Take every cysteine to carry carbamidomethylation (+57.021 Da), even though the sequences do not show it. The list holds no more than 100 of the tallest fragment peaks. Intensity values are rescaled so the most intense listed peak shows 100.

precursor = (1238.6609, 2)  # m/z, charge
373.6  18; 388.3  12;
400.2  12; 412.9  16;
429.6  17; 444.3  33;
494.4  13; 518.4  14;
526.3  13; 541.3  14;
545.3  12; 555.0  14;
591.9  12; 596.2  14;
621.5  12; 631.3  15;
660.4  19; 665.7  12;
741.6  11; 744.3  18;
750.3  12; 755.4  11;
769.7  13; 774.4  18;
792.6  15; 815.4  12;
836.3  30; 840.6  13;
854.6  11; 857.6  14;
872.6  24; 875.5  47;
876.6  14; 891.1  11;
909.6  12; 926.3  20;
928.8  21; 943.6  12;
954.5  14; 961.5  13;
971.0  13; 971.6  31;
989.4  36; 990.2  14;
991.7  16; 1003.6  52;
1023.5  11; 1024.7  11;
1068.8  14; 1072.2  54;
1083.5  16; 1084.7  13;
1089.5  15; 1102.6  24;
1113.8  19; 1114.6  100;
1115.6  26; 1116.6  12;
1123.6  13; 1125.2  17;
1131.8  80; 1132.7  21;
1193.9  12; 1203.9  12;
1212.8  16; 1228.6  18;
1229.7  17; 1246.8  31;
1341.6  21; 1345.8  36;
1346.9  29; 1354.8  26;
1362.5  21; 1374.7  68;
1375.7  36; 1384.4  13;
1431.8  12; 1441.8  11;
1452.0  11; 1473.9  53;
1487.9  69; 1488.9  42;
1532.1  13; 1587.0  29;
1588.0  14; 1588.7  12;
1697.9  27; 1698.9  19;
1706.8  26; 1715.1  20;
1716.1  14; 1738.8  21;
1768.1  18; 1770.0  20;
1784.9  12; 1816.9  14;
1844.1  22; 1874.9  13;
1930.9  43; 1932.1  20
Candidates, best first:
#1 TMTVISEQVIKDQGATNLTDALK (99%)
Chemical formula: C105H182N28O38S; Calculated mass: 2475.2891 Da; Explained intensity: 49%; Backbone bonds with an ion: 13 of 22; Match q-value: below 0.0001; Species: Escherichia coli
Fragment assignments: 660.4 y6, 774.4 y7, 875.5 y8, 1003.6 y10, 1131.8 y11, 1246.8 y12, 1374.7 y13, 1487.9 y14, 1587.0 y15, 1715.1 y16, 1844.1 y17, 1930.9 y18, 1072.2 y20 2+, 989.4 b9, 1102.6 b10, 1345.8 b12, 1473.9 b13, 1816.9 b17, 857.6 y8-H2O, 744.3 b7-H2O, 872.6 b8-H2O, 971.6 b9-H2O, 1212.8 b11-H2O, 518.4 a5, 961.5 a9, 876.6 y8 13C, 990.2 b9 13C, 1132.7 y11 13C, 1346.9 b12 13C, 1375.7 y13 13C, 1488.9 y14 13C, 1588.0 y15 13C, 1716.1 y16 13C, 1932.1 y18 13C

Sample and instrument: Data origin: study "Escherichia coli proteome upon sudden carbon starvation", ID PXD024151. Source organism: Escherichia coli. The study compares the proteome of Escherichia coli in exponential growth in LB with cells that were suddenly shifted to carbon-free M9 salts for 4 hours. Each condition has two biological replicates, analysed label-free. Recorded for this sample: material: cells. Protease for the digest: trypsin. Instrument: LTQ Orbitrap Elite (fragmentation by CID). Fragment tolerance: 0.5 m/z.